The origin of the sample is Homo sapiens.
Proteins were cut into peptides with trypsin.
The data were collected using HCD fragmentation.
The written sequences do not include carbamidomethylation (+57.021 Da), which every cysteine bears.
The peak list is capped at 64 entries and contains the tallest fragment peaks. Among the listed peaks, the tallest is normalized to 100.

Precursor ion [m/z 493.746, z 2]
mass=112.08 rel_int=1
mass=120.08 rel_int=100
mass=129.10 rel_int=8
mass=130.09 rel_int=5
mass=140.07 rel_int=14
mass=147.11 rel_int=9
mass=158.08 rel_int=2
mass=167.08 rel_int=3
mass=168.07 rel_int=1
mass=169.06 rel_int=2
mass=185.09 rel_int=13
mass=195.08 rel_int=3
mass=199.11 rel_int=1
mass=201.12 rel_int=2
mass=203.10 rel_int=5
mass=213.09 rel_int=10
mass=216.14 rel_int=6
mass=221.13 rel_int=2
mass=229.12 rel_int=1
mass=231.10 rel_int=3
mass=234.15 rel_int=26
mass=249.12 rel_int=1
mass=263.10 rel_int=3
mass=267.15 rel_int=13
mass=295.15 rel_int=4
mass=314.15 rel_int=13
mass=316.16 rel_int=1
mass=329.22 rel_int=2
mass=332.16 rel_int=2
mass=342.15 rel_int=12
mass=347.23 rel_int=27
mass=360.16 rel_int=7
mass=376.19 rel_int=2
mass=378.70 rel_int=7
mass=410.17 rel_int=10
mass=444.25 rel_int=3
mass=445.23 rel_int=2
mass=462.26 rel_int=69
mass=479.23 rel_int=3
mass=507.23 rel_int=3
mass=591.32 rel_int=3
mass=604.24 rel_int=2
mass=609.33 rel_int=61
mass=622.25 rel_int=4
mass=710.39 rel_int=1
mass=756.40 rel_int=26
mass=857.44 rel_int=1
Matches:
  ETFFN[Deamidated]LSK - 99%
From protein: Protein Z-dependent protease inhibitor (SERPINA10, Q9UK55)
Position in protein: 176-183
Order not fixed by the main ion series: none
Peaks accounted for: 120.08 -> immonium F, 462.26 -> y4, 609.33 -> y5, 347.23 -> y3, 234.15 -> y2, 756.40 -> y6, 267.15 -> int. FF-28, 410.17 -> int. FFN[Deamidated], 213.09 -> b2-18, 147.11 -> y1, 129.10 -> y1-18, 378.70 -> y6^2, 360.16 -> b3-18, 216.14 -> y2-18, 130.09 -> y1-17, 203.10 -> a2, 622.25 -> b5-18, 295.15 -> int. FF, 591.32 -> y5-18, 444.25 -> y4-18, 507.23 -> b4-18, 231.10 -> b2, 263.10 -> int. FN[Deamidated], 201.12 -> int. LS, 221.13 -> int. TF-28, 329.22 -> y3-18, 445.23 -> y4-17, 376.19 -> int. FN[Deamidated]L, 857.44 -> y7, 229.12 -> int. N[Deamidated]L, 249.12 -> int. TF